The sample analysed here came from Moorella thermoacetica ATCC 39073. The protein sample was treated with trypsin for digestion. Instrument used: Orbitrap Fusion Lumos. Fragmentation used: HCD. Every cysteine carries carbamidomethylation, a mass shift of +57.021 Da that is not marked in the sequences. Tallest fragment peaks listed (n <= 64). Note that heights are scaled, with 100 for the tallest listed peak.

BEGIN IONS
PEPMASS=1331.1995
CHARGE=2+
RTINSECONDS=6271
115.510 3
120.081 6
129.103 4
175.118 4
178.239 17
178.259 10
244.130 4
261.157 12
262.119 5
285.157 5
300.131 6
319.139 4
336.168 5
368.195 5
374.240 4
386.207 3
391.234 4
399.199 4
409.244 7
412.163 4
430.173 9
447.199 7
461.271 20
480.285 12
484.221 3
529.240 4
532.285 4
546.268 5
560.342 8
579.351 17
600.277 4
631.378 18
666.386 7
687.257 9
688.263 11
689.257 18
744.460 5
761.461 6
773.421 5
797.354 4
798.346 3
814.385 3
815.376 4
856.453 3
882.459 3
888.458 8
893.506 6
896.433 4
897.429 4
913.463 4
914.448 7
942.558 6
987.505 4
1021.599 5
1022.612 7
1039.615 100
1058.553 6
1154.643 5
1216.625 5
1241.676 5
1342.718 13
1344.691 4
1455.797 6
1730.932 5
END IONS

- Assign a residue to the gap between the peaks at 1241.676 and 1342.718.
  Peak-to-peak difference 101.042; matches threonine (T), residue mass 101.048.

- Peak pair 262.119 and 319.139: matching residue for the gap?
  The gap amounts to 57.020; the matching residue is glycine (G) at residue mass 57.021.

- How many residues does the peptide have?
  Number of residues: 25.

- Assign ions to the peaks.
  120.081 -> immonium F; 129.103 -> y1-H2O+; 244.130 -> y2-NH3+; 261.157 -> y2+; 262.119 -> b2+; 285.157 -> GQV internal; 300.131 -> NGQ internal; 319.139 -> b3+; 374.240 -> y3+; 399.199 -> NGQV internal; 409.244 -> PPTI internal; 430.173 -> b4-NH3+; 447.199 -> b4+; 461.271 -> y4+; 480.285 -> PPTIA internal; 529.240 -> b5-NH3+; 546.268 -> b5+; 560.342 -> y5+; 579.351 -> PPTIAV internal; 600.277 -> b6-NH3+; 631.378 -> y6+; 744.460 -> y7+; 814.385 -> b8-H2O+; 815.376 -> b8-NH3+; 913.463 -> b9-H2O+; 914.448 -> b9-NH3+; 942.558 -> y9+; 1021.599 -> y10-H2O+; 1039.615 -> y10+; 1154.643 -> y11+; 1241.676 -> y12+; 1342.718 -> y13+; 1455.797 -> y14+; 1730.932 -> y16+

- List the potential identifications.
  1) FNGQVANTVFQITSDPPTIAVSINK, 0.99

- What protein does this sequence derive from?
  High molecular weight rubredoxin (hrb, Q9FDN6), residues 24 to 48.